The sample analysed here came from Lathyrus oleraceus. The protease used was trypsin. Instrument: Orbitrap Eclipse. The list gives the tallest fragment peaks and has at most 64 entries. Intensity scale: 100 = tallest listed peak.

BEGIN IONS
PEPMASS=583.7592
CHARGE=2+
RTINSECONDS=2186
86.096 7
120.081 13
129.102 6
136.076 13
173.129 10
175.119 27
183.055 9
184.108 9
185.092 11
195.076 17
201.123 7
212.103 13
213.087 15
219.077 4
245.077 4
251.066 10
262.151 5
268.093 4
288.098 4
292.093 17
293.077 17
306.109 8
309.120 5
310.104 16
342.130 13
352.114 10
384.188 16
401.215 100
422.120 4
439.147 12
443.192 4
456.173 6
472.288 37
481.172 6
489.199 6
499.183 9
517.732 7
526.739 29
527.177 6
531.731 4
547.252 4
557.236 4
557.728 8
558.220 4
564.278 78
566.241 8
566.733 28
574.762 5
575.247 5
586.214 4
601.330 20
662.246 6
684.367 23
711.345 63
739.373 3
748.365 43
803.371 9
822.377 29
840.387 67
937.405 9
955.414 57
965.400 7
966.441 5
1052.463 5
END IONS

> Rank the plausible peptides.
NPDEFYPER
Match probability: 99%

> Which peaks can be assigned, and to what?
120.08 → F immonium
136.08 → Y immonium
175.12 → y1
184.11 → a2
185.09 → PD-CO internal
195.08 → b2-NH3
212.10 → b2
213.09 → PD internal
245.08 → DE internal
309.12 → b3-H2O
310.10 → b3-NH3
342.13 → PDE internal
384.19 → y3-NH3
401.22 → y3
439.15 → b4-NH3
456.17 → b4
489.20 → PDEF internal
517.73 → y8-H2O^2
526.74 → y8^2
547.25 → y4-NH3
564.28 → y4
575.25 → precursor-NH3^2
586.21 → b5-NH3
711.35 → y5
822.38 → y6-H2O
840.39 → y6
937.41 → y7-H2O
955.41 → y7
1052.46 → y8

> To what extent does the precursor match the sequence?
With a calculated m/z of 583.7593, the error comes to -0.1 ppm.